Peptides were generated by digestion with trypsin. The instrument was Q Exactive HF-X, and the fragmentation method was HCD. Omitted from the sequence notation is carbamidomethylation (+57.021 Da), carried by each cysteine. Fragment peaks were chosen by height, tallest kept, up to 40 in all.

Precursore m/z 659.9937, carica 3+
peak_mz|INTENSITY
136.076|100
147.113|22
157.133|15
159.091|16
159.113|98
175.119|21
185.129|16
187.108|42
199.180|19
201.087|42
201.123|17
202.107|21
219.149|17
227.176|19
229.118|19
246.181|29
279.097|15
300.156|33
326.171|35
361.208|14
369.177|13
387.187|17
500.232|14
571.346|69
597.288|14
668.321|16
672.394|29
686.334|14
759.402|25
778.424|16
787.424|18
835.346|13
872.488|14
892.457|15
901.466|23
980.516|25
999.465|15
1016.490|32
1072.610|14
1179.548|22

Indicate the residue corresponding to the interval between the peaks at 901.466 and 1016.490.
Measured gap 115.024 versus residue mass 115.027: a match to aspartate (D).

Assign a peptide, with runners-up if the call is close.
1. SVAEVEALYDNDTPLDVK (confidence 99%)

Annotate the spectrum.
136.076 imm(Y), 147.113 y1, 157.133 internal AL-CO, 159.113 a2, 185.129 internal AL, 187.108 b2, 201.087 internal AE, 201.123 internal EV-CO, 229.118 internal EV, 246.181 y2, 279.097 internal YD, 300.156 internal VAE, 326.171 internal PLD, 361.208 y3, 369.177 b4-H2O, 387.187 b4, 500.232 y9-NH3²⁺, 571.346 y5, 597.288 b6-H2O, 668.321 b7-H2O, 672.394 y6, 686.334 b7, 787.424 y7, 901.466 y8, 999.465 y9-NH3, 1016.490 y9, 1179.548 y10

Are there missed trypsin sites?
There are none.